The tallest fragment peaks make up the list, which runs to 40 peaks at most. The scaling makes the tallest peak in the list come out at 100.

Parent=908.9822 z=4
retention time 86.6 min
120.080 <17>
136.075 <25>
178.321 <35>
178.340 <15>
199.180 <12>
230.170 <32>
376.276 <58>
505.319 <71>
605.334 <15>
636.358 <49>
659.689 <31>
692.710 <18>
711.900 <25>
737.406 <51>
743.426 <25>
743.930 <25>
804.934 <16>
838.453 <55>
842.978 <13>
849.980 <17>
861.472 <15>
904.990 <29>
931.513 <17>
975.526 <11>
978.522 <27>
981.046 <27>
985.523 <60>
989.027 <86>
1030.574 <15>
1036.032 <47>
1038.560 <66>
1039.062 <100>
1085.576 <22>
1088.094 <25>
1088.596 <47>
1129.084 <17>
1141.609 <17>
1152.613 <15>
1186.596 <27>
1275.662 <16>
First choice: DPSK[TMT6plex]IK[TMT6plex]WGDAGAEYVVESTGVFTTMEK[TMT6plex]
Match probability: 99%
Other contenders: none
Mods: a TMT 6/10/11-plex tag on K4, a TMT 6/10/11-plex tag on K6 and a TMT 6/10/11-plex tag on K27
Bonds covered: 14 of 26
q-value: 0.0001
Protein: Glyceraldehyde-3-phosphate dehydrogenase (GAPDH, P04406)
Position in protein: 81-107
Taxon: Homo sapiens
Measured neutral mass: 3631.900 Da
Matched peaks: {"120.080": "immonium F", "136.075": "immonium Y", "230.170": "cleaved tag", "376.276": "y1", "505.319": "y2", "605.334": "b13^3", "636.358": "y3", "659.689": "b14^3", "692.710": "b15^3", "737.406": "y4", "743.426": "b9^2", "743.930": "b9^2 13C", "838.453": "y5", "842.978": "b12^2", "985.523": "y6", "989.027": "b14^2", "1038.560": "b15^2", "1039.062": "b15^2 13C", "1088.094": "b16^2", "1088.596": "b16^2 13C", "1141.609": "y8", "1152.613": "b17^2"}

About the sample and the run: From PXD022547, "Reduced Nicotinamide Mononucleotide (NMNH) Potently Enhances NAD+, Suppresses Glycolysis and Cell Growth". The biological material was derived from Homo sapiens. Sample details: material: cultured cells. Digestion protease: trypsin. Precursors were fragmented using HCD; instrument: Orbitrap Fusion Lumos.